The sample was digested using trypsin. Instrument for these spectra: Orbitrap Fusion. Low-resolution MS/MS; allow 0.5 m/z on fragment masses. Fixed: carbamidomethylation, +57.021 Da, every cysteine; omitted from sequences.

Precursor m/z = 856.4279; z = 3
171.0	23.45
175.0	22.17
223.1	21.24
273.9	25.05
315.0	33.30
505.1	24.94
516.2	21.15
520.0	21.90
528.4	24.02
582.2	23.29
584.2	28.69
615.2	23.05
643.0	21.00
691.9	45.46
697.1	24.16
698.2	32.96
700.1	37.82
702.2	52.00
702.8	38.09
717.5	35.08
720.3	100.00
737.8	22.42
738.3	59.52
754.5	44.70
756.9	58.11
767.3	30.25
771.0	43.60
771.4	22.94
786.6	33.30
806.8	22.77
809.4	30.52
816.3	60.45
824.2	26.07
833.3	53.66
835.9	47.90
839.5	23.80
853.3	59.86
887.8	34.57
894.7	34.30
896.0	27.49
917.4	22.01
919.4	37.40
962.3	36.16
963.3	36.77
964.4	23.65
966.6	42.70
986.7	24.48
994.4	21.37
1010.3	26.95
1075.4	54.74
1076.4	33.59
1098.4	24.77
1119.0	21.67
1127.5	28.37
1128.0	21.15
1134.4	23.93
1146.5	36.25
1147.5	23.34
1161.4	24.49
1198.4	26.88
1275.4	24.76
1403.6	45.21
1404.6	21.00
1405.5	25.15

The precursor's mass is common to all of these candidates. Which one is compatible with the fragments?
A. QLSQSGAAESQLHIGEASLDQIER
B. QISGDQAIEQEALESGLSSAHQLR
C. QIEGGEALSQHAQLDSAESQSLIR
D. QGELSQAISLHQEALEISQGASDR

D fits best. The matched b and y ions number 3 for A, 4 for B, 2 for C and 15 for D.

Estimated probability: 0.99
Ions assigned:
* 720.3 = y7
* 1075.4 = y10
* 833.3 = y8
* 702.2 = y13++
* 1403.6 = y13
* 771.0 = y14++
* 963.3 = y18++
* 1146.5 = y11
* 962.3 = y9
* 1076.4 = y10 13C
* 315.0 = b3
* 809.4 = b8-H2O
* 1127.5 = y21++
* 505.1 = y5
* 1275.4 = y12
* 697.1 = b7-NH3
* 1147.5 = y11 13C
* 615.2 = y6-H2O or a6
* 737.8 = b14-H2O++
* 175.0 = y1
* 1404.6 = y13 13C